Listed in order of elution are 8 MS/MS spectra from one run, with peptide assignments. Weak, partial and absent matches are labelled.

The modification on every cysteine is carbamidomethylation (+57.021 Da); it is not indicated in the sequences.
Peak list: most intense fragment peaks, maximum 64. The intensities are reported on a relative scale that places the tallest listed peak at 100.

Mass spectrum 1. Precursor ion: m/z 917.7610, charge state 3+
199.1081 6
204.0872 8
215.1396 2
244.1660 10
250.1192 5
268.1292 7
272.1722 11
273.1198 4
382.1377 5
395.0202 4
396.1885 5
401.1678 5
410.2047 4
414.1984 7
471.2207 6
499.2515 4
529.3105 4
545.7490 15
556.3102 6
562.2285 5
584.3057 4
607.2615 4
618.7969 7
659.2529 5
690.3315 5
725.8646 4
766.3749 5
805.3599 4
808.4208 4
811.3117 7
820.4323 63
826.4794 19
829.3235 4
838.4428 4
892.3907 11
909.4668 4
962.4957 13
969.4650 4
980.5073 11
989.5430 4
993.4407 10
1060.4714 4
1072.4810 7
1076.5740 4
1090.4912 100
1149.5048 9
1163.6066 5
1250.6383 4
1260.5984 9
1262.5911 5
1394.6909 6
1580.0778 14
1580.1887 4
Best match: TLS[Phospho]PTPASATAPTSQGIPTSDEESTPK
Certainty: 85%
Modifications: phosphorylation on S3 | Chemical formula: C112H184N29O49P | Matched intensity: 50%
Peak assignments: internal PT 199.1081, b2 215.1396, y2 244.1660, internal SQG 273.1198, b3 382.1377, internal PTSD 401.1678, internal PTSQ 414.1984, internal PTSQG 471.2207, internal PASATA 499.2515, y10(2+) 545.7490, b5-18 562.2285, internal PTSQGI 584.3057, internal PTSDEE 659.2529, y6 690.3315, y7 805.3599, b9-98 808.4208, y8 892.3907, b10-98 909.4668, b11-98 980.5073, y9 993.4407, b11-18 1060.4714, y10-18 1072.4810, y10 1090.4912, y12 1260.5984

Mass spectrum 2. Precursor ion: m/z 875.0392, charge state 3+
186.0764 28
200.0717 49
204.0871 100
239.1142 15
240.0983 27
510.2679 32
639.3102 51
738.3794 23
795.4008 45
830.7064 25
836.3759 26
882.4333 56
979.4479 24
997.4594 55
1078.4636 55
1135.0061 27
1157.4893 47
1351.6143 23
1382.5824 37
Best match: QQIDELRDS[Phospho]DSVCDSGVETSFR
Certainty: 45%
Other candidates: QQIDELRDSDS[Phospho]VCDSGVETSFR (prob. 45%)
The doubt is over which residue is modified.
Peak assignments under the best match: b2-18 239.1142, b2-17 240.0983, y4 510.2679, y5 639.3102, y6 738.3794, y7 795.4008, y8 882.4333, y9-18 979.4479, y9 997.4594, y19-98(2+) 1078.4636, y20-98(2+) 1135.0061, y10 1157.4893

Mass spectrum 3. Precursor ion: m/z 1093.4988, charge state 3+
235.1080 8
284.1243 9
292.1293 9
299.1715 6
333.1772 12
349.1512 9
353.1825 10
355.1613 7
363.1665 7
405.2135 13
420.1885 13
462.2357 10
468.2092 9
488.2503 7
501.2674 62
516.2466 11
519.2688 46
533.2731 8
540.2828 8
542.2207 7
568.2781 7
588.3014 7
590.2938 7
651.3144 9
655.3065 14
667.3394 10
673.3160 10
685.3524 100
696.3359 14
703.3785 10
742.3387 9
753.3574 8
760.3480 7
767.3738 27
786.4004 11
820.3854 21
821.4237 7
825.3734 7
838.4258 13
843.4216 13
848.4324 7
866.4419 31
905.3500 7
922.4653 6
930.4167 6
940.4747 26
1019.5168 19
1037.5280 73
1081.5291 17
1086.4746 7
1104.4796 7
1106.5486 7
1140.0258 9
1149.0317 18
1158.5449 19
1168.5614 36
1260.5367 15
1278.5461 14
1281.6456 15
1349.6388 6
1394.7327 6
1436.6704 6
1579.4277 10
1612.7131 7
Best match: AYLGYQAVPSGSSGSLSTSSSSS[Phospho]PPGTPSPADAK
Certainty: 45%
Other candidates: AYLGYQAVPSGSSGSLSTSSS[Phospho]SSPPGTPSPADAK (prob. 10%); AYLGYQAVPSGSSGSLSTSS[Phospho]SSSPPGTPSPADAK (prob. 5%); AYLGYQAVPSGSSGSLSTS[Phospho]SSSSPPGTPSPADAK (prob. 5%)
The doubt is over which residue is modified.
Peak assignments under the best match: b2 235.1080, internal PAD 284.1243, internal YQ 292.1293, internal QAV 299.1715, y3 333.1772, internal GYQ 349.1512, internal PPGT 353.1825, internal PADA 355.1613, internal YQA 363.1665, b4 405.2135, internal GYQA 420.1885, internal LGYQ 462.2357, internal PSPAD 468.2092, y5 501.2674, y11(2+) 519.2688, a5 540.2828, b5 568.2781, y6 588.3014, y7-18 667.3394, y7 685.3524, b6 696.3359, b7 767.3738, y8 786.4004, y9 843.4216, b8-18 848.4324, b8 866.4419, y10-18 922.4653, y10 940.4747, y11-18 1019.5168, y11 1037.5280, y23(2+) 1086.4746, y12-98 1106.5486

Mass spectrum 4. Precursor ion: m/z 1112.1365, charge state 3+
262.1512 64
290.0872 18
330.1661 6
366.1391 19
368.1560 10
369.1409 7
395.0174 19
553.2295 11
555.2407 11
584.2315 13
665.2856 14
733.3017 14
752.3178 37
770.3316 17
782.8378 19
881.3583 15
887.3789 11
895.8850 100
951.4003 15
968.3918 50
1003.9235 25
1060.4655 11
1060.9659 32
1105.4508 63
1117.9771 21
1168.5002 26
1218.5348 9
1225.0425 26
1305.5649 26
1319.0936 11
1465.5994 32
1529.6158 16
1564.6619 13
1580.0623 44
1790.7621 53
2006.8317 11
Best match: NTTS[Phospho]SESVLTDLSEPEVCSIHSESSGGSDSR
Certainty: 30%
Other candidates: NTTSS[Phospho]ESVLTDLSEPEVCSIHSESSGGSDSR (prob. 30%); NT[Phospho]TSSESVLTDLSEPEVCSIHSESSGGSDSR (prob. 15%); NTTSSES[Phospho]VLTDLSEPEVCSIHSESSGGSDSR (prob. 15%)
The doubt is over which residue is modified.
Peak assignments under the best match: y2 262.1512, internal LTD 330.1661, y11(2+) 553.2295, y7 665.2856, y14(2+) 733.3017, y8 752.3178, y15(2+) 782.8378, y9 881.3583, y17-17(2+) 887.3789, y17(2+) 895.8850, y18-18(2+) 951.4003, y10 968.3918, y19(2+) 1003.9235, y20(2+) 1060.4655, y11 1105.4508, y21(2+) 1117.9771, y22(2+) 1168.5002, y12 1218.5348, y23(2+) 1225.0425, y13 1305.5649, y14 1465.5994, y15 1564.6619, y17 1790.7621, y19 2006.8317

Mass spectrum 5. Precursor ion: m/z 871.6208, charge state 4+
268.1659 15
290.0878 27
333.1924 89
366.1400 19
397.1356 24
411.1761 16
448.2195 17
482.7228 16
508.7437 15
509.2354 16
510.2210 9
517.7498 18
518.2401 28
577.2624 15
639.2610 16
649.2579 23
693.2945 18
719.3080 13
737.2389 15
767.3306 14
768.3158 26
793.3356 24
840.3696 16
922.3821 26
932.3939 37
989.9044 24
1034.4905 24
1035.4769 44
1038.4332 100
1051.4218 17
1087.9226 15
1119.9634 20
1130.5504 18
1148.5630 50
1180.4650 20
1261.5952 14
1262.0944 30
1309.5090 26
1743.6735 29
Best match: TPDTNHTPVALYPDS[Phospho]DLEKEEEESEEDWK
Certainty: 99%
Modifications: phosphorylation on S15 | Chemical formula: C146H216N35O62P | Matched intensity: 61%
Peak assignments: internal PVA 268.1659, y2 333.1924, y3 448.2195, b10-18(2+) 508.7437, b10-17(2+) 509.2354, b10(2+) 517.7498, y4 577.2624, b6-17 649.2579, y11(2+) 719.3080, internal PDS[Phospho]DLE 737.2389, b7 767.3306, y6 793.3356, y13(2+) 840.3696, y7 922.3821, y15-98(2+) 932.3939, y16-98(2+) 989.9044, b10 1034.4905, y17-98(2+) 1038.4332, y8 1051.4218, y18-98(2+) 1119.9634, b11-17 1130.5504, y9 1180.4650, y10 1309.5090

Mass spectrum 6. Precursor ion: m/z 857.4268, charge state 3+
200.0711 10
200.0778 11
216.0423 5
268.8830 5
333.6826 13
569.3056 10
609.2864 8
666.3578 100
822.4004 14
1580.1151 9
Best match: VLPPEVADGGVVDSGVY[Phospho]AVPPPAER
Certainty: 45%
Other candidates: VLPPEVADGGVVDS[Phospho]GVYAVPPPAER (prob. 15%)
The doubt is over which residue is modified.
Peak assignments under the best match: Y(ph) immonium 216.0423, y6(2+) 333.6826, y5 569.3056, y11-18(2+) 609.2864, y6 666.3578

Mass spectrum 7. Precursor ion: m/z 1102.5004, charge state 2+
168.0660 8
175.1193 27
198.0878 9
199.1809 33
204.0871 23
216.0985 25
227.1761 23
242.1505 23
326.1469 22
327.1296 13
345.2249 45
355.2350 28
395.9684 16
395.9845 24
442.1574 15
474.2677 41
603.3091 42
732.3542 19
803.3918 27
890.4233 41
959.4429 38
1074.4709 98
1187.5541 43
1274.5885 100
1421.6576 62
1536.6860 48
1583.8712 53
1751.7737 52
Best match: ILQSQDFSLDS[Phospho]SAEEEGLR
Certainty: 85%
Modifications: phosphorylation on S11 | Chemical formula: C89H143N24O39P | Matched intensity: 83%
Peak assignments: y1 175.1193, internal QS-18 198.0878, a2 199.1809, internal QS 216.0985, b2 227.1761, internal LQ 242.1505, y3 345.2249, b3 355.2350, y4 474.2677, y5 603.3091, y6 732.3542, y7 803.3918, y8 890.4233, y9-98 959.4429, y10-98 1074.4709, y11-98 1187.5541, y12-98 1274.5885, y13-98 1421.6576, y14-98 1536.6860, y16-98 1751.7737

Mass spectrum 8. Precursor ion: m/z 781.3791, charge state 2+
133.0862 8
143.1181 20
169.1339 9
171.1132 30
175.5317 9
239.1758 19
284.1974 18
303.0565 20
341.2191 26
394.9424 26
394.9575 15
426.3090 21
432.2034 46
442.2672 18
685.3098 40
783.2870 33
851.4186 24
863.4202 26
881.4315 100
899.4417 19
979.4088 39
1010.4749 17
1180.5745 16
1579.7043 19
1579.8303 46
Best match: GLLGLEPVPSS[Phospho]PCR
Certainty: 80%
Other candidates: GLLGLEPVPS[Phospho]SPCR (prob. 15%)
The doubt is over which residue is modified.
Peak assignments under the best match: a2 143.1181, b2 171.1132, b3 284.1974, b4 341.2191, y3 432.2034, y6-98 685.3098, y6 783.2870, y8-98 881.4315, y8 979.4088, y9-98 1010.4749, y11-98 1180.5745

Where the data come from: The sample comes from Homo sapiens. HA-RelA U2OS lysates; anti-HA magnetic bead IP, RapiGest elution, trypsin digestion, TiO2 phosphopeptide enrichment; nanoLC C18 80 min gradient on Q Exactive HF, DDA top 10. Proteolysis: trypsin. How were the spectra acquired? On Q Exactive HF, using HCD.